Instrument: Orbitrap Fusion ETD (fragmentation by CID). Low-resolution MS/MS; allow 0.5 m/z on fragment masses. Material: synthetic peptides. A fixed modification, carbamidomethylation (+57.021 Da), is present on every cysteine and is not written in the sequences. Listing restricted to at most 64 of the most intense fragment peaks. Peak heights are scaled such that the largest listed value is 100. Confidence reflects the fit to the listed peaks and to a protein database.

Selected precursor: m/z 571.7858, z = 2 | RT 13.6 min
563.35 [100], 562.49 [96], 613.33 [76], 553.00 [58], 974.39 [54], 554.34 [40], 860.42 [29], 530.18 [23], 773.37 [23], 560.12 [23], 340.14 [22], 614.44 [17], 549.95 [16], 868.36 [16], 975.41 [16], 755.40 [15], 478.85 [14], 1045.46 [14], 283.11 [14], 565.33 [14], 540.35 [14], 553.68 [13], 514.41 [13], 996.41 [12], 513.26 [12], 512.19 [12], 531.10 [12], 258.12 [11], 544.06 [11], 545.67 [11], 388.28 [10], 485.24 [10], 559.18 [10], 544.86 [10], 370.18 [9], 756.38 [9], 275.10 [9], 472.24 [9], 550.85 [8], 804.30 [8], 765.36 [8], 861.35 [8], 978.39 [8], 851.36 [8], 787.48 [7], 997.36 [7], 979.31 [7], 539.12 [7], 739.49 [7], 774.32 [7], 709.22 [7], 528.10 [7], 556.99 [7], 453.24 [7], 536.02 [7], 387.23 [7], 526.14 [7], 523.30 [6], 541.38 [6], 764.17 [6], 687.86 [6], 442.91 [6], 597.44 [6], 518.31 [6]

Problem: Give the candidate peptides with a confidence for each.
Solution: PANSCPQIQK
Assignment confidence: 0.99

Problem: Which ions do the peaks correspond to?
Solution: 258.12 = y2-NH3 | 275.10 = y2 | 283.11 = b3 | 370.18 = b4 | 387.23 = y6^2+ | 388.28 = y3 | 512.19 = b5-H2O | 523.30 = y9^2+ | 530.18 = b5 | 562.49 = precursor-H2O^2+ | 613.33 = y5 | 614.44 = y5 13C | 755.40 = b7 or y6-H2O | 773.37 = y6 | 774.32 = y6 13C | 851.36 = b8-NH3 | 860.42 = y7 | 861.35 = y7 13C | 868.36 = b8 | 974.39 = y8 | 975.41 = y8 13C | 978.39 = b9-H2O | 996.41 = b9 | 997.36 = b9 13C | 1045.46 = y9

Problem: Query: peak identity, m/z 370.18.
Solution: The ion observed at m/z 370.18 is b4. It represents the first 4 residues (PANS), charge 1+.

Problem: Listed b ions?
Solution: b3, b4, b5, b8 and b9.